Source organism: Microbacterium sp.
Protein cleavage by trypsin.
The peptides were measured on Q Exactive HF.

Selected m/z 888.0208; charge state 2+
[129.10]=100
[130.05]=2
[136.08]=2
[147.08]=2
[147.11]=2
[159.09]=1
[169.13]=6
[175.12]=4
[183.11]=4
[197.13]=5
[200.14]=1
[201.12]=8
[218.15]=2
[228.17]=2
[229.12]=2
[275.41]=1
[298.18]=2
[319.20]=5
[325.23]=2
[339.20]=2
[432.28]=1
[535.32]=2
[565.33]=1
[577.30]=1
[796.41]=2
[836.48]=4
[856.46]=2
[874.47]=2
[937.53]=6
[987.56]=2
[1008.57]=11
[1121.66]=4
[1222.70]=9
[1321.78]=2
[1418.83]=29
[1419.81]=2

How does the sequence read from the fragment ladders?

Converting the precursor at m/z 888.0208 (2+) to neutral mass gives 1774.027 Da.

y ladder, read from the C-terminal end, beginning with water plus a proton (19.018):
y1 147.11: +128.09 = K
y2 218.15: +71.04 = A
y3 319.20: +101.05 = T
y4 432.28: +113.08 = L/I
y? 836.48: +404.20 = a stretch of undetermined residues
y? 937.53: +101.05 = T
y? 1008.57: +71.04 = A
y? 1121.66: +113.09 = L/I
y? 1222.70: +101.04 = T
y? 1321.78: +99.08 = V
y? 1418.83: +97.05 = P
Intact peptide (MH+) less the final y ion: 356.20 = a stretch of undetermined residues

Partial sequence: {356.20}PVTLAT{404.20}LTAK. Each L may be isoleucine.

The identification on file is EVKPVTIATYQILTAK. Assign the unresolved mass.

356.20 Da is EVK, whose residues add up to 356.206.
404.20 Da is YQI, whose residues add up to 404.206.
Whole peptide: calculated 1774.024 Da, measured 1774.027.

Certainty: 99%
Fragment ions:
147.11  y1
218.15  y2
319.20  y3
432.28  y4
836.48  y7
937.53  y8
1008.57  y9
1121.66  y10
1222.70  y11
1321.78  y12
1418.83  y13
229.12  b2
129.10  y1-H2O
200.14  y2-H2O
339.20  b3-H2O
535.32  b5-H2O
201.12  a2
298.18  internal PVT
325.23  internal VKP
136.08  imm. Y